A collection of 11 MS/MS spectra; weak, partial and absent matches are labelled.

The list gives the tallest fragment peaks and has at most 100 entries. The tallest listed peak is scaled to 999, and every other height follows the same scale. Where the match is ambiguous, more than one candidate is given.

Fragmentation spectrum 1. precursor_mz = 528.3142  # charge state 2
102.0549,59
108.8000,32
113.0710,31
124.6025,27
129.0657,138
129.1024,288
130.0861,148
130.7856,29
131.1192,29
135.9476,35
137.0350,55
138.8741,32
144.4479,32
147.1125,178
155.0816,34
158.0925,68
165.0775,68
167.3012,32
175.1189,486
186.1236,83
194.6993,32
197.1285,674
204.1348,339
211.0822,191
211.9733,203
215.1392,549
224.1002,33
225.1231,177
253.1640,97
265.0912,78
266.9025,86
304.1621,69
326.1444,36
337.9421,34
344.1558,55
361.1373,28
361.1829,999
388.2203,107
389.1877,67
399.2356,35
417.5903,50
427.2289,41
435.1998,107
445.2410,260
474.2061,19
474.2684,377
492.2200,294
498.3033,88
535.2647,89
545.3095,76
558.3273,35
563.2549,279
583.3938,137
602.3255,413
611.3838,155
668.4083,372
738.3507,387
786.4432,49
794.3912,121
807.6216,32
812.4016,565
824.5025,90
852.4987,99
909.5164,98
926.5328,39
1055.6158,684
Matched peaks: none
Call: unassigned

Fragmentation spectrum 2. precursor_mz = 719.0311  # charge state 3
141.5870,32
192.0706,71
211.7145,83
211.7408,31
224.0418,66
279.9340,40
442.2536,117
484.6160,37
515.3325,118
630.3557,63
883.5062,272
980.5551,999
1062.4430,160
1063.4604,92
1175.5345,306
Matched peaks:
ion	m/z
y4	515.3325
y5 +N[Deamidated]	630.3557
y8 +PGV	883.5062
y8^2+	442.2536
y9 +P	980.5551
b9	1062.4430
b10 +L	1175.5345
Call: VFNREDGDELPPGVN[Deamidated]QLVR (good) / VFNREDGDELPPGVNQ[Deamidated]LVR (speculative)
Too few site-determining ions to place the modification firmly.
Share of listed intensity explained: 82%

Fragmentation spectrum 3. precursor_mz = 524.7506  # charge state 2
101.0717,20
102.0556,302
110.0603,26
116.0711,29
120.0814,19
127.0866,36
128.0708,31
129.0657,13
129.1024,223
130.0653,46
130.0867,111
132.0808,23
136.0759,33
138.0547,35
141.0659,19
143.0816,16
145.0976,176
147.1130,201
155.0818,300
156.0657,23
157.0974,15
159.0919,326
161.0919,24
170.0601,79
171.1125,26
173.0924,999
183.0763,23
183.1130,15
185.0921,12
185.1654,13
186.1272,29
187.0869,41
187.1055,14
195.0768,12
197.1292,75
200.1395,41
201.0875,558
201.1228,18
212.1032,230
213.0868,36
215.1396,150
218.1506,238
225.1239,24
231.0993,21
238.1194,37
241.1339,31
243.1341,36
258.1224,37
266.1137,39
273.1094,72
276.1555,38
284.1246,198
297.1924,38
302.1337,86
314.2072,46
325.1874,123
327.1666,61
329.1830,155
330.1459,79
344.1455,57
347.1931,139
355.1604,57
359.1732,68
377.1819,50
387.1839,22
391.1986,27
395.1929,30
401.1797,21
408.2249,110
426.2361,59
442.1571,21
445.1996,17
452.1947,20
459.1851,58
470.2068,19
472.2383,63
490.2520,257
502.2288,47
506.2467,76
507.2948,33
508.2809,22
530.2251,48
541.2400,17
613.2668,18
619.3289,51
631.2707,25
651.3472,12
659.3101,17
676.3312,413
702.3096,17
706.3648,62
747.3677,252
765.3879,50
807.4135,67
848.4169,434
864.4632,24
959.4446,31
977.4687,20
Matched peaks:
ion	m/z
y1 +K	147.1130
y2 +A	218.1506
y3 +E	347.1931
y4 +E[Methyl]	490.2520
y5 +W	676.3312
y6 +A	747.3677
y7 +T	848.4169
b2 +AE	201.0875
b3 +T	302.1337
b6 +AWE[Methyl]	702.3096
y1-H2O	129.1024
y1-NH3	130.0867
y2-H2O	200.1395
y2-NH3	201.1228
y3-H2O	329.1830
y4-H2O	472.2383
y5-NH3	659.3101
y8-H2O	959.4446
b2-H2O	183.0763
b3-H2O	284.1246
b4-H2O	355.1604
b5-H2O	541.2400
a2	173.0924
int ET-H2O	213.0868
int ET	231.0993
int AW	258.1224
int E[Methyl]E	273.1094
int WE[Methyl]	330.1459
int E[Methyl]EA	344.1455
int TAW	359.1732
int AWE[Methyl]	401.1797
int WE[Methyl]E	459.1851
int TAWE[Methyl]	502.2288
int AWE[Methyl]E	530.2251
imm(E)	102.0556
imm(W)	159.0919
Call: AETAWE[Methyl]EAK (good)
Share of listed intensity explained: 66%

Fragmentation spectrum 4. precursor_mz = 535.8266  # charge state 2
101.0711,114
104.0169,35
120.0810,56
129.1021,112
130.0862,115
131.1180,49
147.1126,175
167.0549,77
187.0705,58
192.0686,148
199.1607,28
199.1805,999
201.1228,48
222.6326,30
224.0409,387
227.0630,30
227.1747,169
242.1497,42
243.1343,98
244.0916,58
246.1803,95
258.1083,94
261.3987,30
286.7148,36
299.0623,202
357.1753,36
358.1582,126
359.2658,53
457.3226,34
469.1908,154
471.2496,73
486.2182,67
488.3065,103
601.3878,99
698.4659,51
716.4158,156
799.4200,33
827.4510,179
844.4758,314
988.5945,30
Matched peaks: none
Call: not identified

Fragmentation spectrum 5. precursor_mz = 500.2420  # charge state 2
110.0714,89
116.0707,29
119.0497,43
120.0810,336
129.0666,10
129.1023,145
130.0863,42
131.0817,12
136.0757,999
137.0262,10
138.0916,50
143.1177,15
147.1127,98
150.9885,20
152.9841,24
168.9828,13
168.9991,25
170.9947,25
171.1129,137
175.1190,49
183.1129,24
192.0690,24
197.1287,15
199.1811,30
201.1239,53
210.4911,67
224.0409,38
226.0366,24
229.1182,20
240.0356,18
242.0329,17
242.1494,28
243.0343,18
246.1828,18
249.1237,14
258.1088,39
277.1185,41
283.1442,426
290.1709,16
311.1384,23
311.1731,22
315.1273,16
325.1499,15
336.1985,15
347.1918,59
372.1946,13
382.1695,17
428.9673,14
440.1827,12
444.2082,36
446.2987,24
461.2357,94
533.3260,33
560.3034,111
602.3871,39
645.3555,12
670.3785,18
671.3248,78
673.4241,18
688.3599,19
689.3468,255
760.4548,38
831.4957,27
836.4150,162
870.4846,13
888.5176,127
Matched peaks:
ion	m/z
y1 +K	147.1127
y2 +E[Methyl]	290.1709
y3 +G	347.1918
y4 +N	461.2357
y5 +V	560.3034
y6 +E	689.3468
y7 +F	836.4150
b2 +YF	311.1384
b3 +E	440.1827
y1-H2O	129.1023
y1-NH3	130.0863
y4-NH3	444.2082
a2	283.1442
int EV-CO	201.1239
int EV	229.1182
int FE-CO	249.1237
int FE	277.1185
int NGE[Methyl]	315.1273
imm(F)	120.0810
imm(Y)	136.0757
Call: YFEVNGE[Methyl]K (good)
Share of listed intensity explained: 67%

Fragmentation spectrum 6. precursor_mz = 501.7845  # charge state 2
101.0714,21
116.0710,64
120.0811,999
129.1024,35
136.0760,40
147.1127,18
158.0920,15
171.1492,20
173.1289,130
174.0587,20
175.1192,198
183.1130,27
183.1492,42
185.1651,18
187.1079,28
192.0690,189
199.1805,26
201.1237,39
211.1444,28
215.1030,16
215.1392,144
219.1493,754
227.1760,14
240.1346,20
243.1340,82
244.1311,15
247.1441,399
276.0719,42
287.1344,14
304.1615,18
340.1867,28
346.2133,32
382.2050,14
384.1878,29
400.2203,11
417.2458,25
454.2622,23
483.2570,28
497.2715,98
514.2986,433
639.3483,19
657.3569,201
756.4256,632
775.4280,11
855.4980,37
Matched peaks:
ion	m/z
y1 +R	175.1192
y2 +E	304.1615
y3 +L	417.2458
y4 +P	514.2986
y5 +E[Methyl]	657.3569
y6 +V	756.4256
y7 +V	855.4980
b2 +FV	247.1441
b3 +V	346.2133
y1-NH3	158.0920
y2-NH3	287.1344
y3-NH3	400.2203
y4-NH3	497.2715
y5-H2O	639.3483
a2	219.1493
int PL-CO	183.1492
int PL	211.1444
int VE[Methyl]-CO	215.1392
int VE[Methyl]	243.1340
int VE[Methyl]P	340.1867
imm(F)	120.0811
Call: FVVE[Methyl]PLER (good)
Share of listed intensity explained: 83%

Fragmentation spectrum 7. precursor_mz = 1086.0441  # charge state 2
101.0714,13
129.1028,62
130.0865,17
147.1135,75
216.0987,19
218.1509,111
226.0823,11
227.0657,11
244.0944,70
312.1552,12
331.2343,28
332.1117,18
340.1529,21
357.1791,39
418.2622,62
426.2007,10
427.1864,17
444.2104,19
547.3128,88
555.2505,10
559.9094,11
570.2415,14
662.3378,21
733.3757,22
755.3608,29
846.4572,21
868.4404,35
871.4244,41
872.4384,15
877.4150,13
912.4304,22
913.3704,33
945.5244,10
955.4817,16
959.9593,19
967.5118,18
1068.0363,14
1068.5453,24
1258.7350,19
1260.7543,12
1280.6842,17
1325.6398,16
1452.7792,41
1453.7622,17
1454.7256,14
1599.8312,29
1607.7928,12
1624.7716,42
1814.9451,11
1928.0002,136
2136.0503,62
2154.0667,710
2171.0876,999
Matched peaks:
ion	m/z
y1 +K	147.1135
y2 +A	218.1509
y3 +L	331.2343
y4 +S	418.2622
y5 +E	547.3128
y6 +D	662.3378
y7 +A	733.3757
y8 +I	846.4572
y9 +V	945.5244
y12 +SLL	1258.7350
y14 +GD[Cation:Na]	1452.7792
y15 +F	1599.8312
y17 +SQ	1814.9451
y18 +L	1928.0002
b2 +QD	244.0944
b3 +L	357.1791
b4 +S	444.2104
b8	913.3704
b12	1325.6398
b15 +IAD	1624.7716
y1-H2O	129.1028
y1-NH3	130.0865
b2-H2O	226.0823
b2-NH3	227.0657
b3-NH3	340.1529
b4-H2O	426.2007
b4-NH3	427.1864
b5-NH3	555.2505
a1	101.0714
a2	216.0987
precursor	2171.0876
int DES	332.1117
Call: QDLSQFGDSLLVIADESLAK and a sodium ion in place of a proton (+21.982 Da), position not fixed by the fragments (good)

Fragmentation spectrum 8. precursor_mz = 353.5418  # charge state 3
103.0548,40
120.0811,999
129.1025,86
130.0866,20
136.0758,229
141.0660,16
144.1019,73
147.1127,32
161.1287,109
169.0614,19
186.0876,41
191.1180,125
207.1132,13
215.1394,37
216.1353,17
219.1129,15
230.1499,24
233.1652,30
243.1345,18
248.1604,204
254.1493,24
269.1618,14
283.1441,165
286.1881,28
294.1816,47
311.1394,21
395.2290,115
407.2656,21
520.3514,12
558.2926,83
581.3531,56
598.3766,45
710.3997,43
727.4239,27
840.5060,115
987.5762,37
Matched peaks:
ion	m/z
y2 +PR[Methyl]	286.1881
y5 +GVR	598.3766
y6 +E	727.4239
y7 +L	840.5060
y8 +F	987.5762
b2 +AF	219.1129
y2-NH3	269.1618
y5-NH3	581.3531
y6-NH3	710.3997
a2	191.1180
int LE-CO	215.1394
int LE	243.1345
imm(F)	120.0811
Call: AFLEGVRPR[Methyl] (good)
Share of listed intensity explained: 52%

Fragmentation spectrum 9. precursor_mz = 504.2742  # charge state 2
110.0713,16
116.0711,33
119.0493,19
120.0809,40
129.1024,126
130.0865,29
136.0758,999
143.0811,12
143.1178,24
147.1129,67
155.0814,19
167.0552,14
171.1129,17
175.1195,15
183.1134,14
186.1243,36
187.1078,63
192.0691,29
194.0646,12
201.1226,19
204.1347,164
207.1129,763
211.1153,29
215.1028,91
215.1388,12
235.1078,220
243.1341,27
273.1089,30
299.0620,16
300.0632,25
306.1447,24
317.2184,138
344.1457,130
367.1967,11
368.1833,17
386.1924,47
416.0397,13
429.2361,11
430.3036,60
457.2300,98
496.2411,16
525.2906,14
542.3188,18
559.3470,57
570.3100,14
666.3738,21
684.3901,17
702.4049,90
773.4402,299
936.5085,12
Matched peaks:
ion	m/z
y1 +K	147.1129
y2 +G	204.1347
y3 +L	317.2184
y4 +L	430.3036
y5 +E	559.3470
y6 +E[Methyl]	702.4049
y7 +A	773.4402
y8 +Y	936.5085
b2 +AY	235.1078
b3 +A	306.1447
y1-H2O	129.1024
y1-NH3	130.0865
y2-H2O	186.1243
y2-NH3	187.1078
y5-NH3	542.3188
y6-H2O	684.3901
a2	207.1129
int LG-CO	143.1178
int LG	171.1129
int AE[Methyl]	215.1028
int EL-CO	215.1388
int EL	243.1341
int E[Methyl]E	273.1089
int AE[Methyl]E	344.1457
int E[Methyl]EL-H2O	368.1833
int E[Methyl]EL	386.1924
int AE[Methyl]EL	457.2300
imm(Y)	136.0758
Call: AYAE[Methyl]ELLGK (good)
Share of listed intensity explained: 90%

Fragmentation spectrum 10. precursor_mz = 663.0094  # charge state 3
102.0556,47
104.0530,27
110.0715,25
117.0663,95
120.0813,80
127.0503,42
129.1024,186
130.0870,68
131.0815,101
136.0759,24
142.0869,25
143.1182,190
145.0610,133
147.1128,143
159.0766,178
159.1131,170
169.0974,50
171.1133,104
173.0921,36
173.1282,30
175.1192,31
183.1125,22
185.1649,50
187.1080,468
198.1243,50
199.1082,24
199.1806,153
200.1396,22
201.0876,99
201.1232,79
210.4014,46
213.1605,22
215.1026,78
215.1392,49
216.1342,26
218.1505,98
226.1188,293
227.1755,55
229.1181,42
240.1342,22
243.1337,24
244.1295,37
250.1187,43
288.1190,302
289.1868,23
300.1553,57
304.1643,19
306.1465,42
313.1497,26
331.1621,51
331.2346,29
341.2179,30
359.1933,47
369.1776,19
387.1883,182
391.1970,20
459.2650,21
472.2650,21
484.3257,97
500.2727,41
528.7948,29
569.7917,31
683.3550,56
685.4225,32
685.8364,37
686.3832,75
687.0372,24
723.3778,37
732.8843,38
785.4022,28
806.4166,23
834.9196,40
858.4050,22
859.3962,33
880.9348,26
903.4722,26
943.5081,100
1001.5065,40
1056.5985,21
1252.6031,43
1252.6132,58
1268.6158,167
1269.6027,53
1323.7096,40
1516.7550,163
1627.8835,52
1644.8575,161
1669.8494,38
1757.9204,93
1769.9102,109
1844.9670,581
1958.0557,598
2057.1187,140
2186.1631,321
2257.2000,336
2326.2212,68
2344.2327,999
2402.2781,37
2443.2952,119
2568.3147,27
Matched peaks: none
Call: no reliable match

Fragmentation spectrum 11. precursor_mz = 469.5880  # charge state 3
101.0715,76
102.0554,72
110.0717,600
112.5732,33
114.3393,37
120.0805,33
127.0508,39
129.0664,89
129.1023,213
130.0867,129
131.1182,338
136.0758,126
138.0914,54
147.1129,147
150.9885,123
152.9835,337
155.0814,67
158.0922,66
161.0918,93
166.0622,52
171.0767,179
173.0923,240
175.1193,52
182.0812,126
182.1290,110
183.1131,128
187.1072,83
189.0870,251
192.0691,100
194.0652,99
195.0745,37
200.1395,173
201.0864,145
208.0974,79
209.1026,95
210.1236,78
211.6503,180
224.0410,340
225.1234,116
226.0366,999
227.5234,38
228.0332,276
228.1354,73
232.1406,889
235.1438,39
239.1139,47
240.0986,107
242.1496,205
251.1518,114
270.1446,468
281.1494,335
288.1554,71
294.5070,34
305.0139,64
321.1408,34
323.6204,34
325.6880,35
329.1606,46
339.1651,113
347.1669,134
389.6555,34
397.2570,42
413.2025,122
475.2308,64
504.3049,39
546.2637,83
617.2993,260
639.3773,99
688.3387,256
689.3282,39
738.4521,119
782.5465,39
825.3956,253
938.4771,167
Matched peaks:
ion	m/z
y1 +R	175.1193
y2 +G	232.1406
y3 +N[Deamidated]	347.1669
y4 +Q	475.2308
y5 +A	546.2637
y6 +A	617.2993
y7 +A	688.3387
y8 +H	825.3956
y8^2+	413.2025
y9 +I	938.4771
b2 +IQ	242.1496
y1-NH3	158.0922
b2-NH3	225.1234
imm(Q)	101.0715
imm(H)	110.0717
Call: IQQVIHAAAQN[Deamidated]GR (firm)
Share of listed intensity explained: 30%

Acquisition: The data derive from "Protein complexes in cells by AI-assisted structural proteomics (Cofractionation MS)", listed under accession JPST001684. Material from Bacillus subtilis subsp. subtilis str. 168 was analysed. Peptides were generated by digestion with trypsin. Measured on Q Exactive.